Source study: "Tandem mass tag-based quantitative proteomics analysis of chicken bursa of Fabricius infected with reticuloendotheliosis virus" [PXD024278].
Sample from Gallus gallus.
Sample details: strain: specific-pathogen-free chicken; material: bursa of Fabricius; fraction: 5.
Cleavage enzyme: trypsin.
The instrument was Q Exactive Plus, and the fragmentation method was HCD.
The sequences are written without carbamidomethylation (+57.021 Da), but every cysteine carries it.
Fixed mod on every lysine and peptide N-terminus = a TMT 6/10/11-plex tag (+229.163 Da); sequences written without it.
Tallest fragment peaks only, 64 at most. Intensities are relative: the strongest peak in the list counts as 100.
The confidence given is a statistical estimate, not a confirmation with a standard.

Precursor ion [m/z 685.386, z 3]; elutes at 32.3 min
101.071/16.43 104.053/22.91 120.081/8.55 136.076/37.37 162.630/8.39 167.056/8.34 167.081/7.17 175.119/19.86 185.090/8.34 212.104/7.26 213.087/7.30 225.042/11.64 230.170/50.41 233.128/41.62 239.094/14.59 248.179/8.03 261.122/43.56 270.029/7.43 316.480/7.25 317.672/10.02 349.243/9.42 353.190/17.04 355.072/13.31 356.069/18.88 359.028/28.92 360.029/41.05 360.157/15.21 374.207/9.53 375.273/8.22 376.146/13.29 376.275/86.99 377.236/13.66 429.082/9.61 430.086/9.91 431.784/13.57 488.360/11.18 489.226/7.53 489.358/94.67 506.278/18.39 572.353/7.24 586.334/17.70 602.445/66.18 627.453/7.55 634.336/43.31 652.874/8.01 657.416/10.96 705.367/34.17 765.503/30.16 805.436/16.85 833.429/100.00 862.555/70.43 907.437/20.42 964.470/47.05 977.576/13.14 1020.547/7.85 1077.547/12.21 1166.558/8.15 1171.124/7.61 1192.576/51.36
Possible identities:
* FEQAQMLDPYLIK: high
PTMs: only the fixed ones; Chemical formula: C90[13C]8H154N18[15N]2O25S; Monoisotopic mass: 2053.1324 Da; Share of listed intensity explained: 73%; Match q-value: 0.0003; Protein's organism: Gallus gallus; Stretches of unproven order: none
Ion assignments:
mz,ion
376.275,y1
489.358,y2
602.445,y3
765.503,y4
862.555,y5
431.784,y5(2+)
977.576,y6
377.236,b1
506.278,b2
634.336,b3
705.367,b4
833.429,b5
964.470,b6
1077.547,b7
1192.576,b8
349.243,a1
805.436,a5
185.090,DP-CO internal
213.087,DP internal
233.128,PY-CO internal
261.122,PY internal
360.157,MLD internal
374.207,PYL internal
376.146,DPY internal
101.071,immonium Q
104.053,immonium M
120.081,immonium F
136.076,immonium Y
230.170,tag ion